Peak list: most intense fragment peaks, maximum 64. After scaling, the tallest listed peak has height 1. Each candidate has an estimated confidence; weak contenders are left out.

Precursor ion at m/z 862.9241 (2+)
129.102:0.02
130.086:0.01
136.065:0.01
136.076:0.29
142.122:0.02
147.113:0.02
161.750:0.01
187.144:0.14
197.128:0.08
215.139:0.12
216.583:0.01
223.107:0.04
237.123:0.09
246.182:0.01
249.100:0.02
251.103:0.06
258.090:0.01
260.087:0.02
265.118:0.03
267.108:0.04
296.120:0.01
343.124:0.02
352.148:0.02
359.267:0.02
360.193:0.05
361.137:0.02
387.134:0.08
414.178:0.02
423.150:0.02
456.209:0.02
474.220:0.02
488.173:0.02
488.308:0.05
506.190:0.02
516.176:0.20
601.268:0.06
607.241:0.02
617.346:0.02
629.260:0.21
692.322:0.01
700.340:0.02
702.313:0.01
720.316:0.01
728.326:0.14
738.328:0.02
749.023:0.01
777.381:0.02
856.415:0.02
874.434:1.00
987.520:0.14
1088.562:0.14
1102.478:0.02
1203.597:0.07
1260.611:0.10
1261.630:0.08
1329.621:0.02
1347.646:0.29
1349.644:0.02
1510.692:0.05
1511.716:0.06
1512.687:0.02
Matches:
1. ITYSGDTLPC[+57.0215]EELVK (0.99)
Theoretical neutral mass: 1723.8339 Da
Mass error: -0.1 ppm
Taxon: Trichoplusia ni
Measured neutral mass: 1723.834 Da
Assigned peaks: y7 = 874.434, immonium Y = 136.076, y12 = 1347.646, internal-PC[+57.0215]EEL = 629.260, internal-PC[+57.0215]EE = 516.176, y8 = 987.520, y9 = 1088.562, a2 = 187.144, internal-PC[+57.0215]EELV = 728.326, b2 = 215.139, y11 = 1260.611, internal-TY-CO = 237.123, internal-PC[+57.0215]E = 387.134, b2-H2O = 197.128, y10 = 1203.597, internal-YS = 251.103, y4 = 488.308, b3-H2O = 360.193, y13 = 1510.692, internal-YS-CO = 223.107, internal-TY = 265.118, internal-YSGD = 423.150, internal-TYS = 352.148, internal-SGD = 260.087, internal-SGDT = 361.137, y1 = 147.113, y5 = 617.346, y12-H2O = 1329.621, y3 = 359.267, y6 = 777.381, y7-H2O = 856.415, b7 = 738.328, y1-H2O = 129.102, internal-PC[+57.0215] = 258.090, y2 = 246.182, b7-H2O = 720.316, y1-NH3 = 130.086

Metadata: Species listed for the study: Spodoptera frugiperda and Trichoplusia ni. Proteins were cut into peptides with trypsin. Multiply charged fragments may be listed at their singly charged m/z, since the data were charge-deconvoluted.